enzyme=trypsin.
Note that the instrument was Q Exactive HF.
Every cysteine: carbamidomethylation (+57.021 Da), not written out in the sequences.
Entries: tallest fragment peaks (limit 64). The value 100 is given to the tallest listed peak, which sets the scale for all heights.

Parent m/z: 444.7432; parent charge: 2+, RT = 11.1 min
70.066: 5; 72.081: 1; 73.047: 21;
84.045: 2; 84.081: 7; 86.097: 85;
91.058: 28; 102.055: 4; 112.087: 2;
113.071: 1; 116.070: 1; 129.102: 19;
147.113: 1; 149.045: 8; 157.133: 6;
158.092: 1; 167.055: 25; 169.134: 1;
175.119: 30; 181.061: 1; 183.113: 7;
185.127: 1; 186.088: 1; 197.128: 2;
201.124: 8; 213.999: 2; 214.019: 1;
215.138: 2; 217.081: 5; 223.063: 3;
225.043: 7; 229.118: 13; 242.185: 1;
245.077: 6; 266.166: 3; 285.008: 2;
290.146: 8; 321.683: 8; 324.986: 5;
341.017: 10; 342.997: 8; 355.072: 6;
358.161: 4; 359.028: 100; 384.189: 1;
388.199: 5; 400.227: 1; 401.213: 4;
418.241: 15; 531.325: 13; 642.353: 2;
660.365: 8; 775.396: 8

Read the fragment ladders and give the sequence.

The precursor is at m/z 444.7432, its charge is 2+, and its neutral mass is 887.472 Da.

y-ion series, C-terminus onward, starting at 19.018 (water plus a proton):
y1 175.119: +156.101 = R
y2 290.146: +115.027 = D
y3 418.241: +128.095 = K
y4 531.325: +113.084 = L/I
y5 660.365: +129.040 = E
y6 775.396: +115.031 = D
Subtracting the last y ion from MH+: 113.08 = L/I

b-ion series, N-terminus onward, starting at 1.007 (a proton):
b2 229.118: +228.111 = maybe D + L/I, or E + V, or M + P; order not shown
b3 358.161: +129.043 = E

The peptide matched here is LDELKDR; its mass is calculated as 887.471 Da. Note that the steps do not separate L from I.

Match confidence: 0.99
Ion assignments: immonium L/I at 86.10, y1 at 175.12, y3 at 418.24, y4 at 531.33, b2 at 229.12, y5 at 660.37, y6 at 775.40, a2 at 201.12, y5-H2O^2+ at 321.68, y2 at 290.15, immonium K-NH3 at 84.08, int DE at 245.08, y6^2+ at 388.20, int DE-CO at 217.08, immonium E at 102.06, y3-NH3 at 401.21, b3 at 358.16, y4^2+ at 266.17, immonium E-H2O at 84.05, y5-H2O at 642.35, immonium R-NH3 at 112.09, y1-NH3 at 158.09, y3-H2O at 400.23, int LK at 242.19